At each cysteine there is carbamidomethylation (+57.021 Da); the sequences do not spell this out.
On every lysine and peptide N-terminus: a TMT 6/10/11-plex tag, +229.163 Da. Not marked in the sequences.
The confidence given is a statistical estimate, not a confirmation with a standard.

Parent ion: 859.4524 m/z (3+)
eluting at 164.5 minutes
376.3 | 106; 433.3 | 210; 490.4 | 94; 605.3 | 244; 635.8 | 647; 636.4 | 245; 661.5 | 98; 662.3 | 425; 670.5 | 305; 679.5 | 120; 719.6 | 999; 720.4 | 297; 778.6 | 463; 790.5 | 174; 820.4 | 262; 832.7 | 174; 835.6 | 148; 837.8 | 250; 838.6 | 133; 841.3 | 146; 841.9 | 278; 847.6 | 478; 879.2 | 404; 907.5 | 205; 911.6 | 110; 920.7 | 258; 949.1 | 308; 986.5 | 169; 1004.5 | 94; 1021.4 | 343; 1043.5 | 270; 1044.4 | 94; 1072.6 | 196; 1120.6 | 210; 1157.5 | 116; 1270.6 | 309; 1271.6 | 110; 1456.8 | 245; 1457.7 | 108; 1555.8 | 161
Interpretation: LSGDGMGPVNISVVNSTGGN[+0.9840]GGK
Est. probability: 98%
Mods: deamidation on N20
Precursor mass error: +1.4 ppm
Share of listed intensity explained: 78%
Cleavages seen: 14 of 22
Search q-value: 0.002
Protein match: Keratin, type II cytoskeletal 7 (Krt7, Q9DCV7)
Protein positions: 397-419
Organism: Mus musculus
Measured neutral mass: 2575.335 Da
Order not shown by the fragments: L1-M6, G7-V9, T17-G18
What each peak is: y1 at 376.3, y2 at 433.3, y3 at 490.4, y4 at 605.3, b11²⁺ at 635.8, y5 at 662.3, b12-H2O²⁺ at 670.5, b12²⁺ at 679.5, y6 or b13-H2O²⁺ at 719.6, b14²⁺ at 778.6, b6 at 790.5, y7 at 820.4, b15²⁺ at 835.6, b16²⁺ at 879.2, y8 at 907.5, b17-H2O²⁺ at 920.7, b18-H2O²⁺ at 949.1, b19²⁺ at 986.5, y9-NH3 at 1004.5, y9 at 1021.4, b9 at 1043.5, b9 M+1 at 1044.4, b21²⁺ at 1072.6, y10 at 1120.6, b10 at 1157.5, b11 at 1270.6, b11 M+1 at 1271.6, b13 at 1456.8, b13 M+1 at 1457.7, b14 at 1555.8

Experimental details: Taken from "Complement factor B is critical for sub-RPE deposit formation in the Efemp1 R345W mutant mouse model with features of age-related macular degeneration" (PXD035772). Sampled organism(s): Mus musculus. enzyme=trypsin. Fragmentation: CID; instrument: Orbitrap Fusion Lumos. Expect fragment mass errors of up to 0.5 m/z.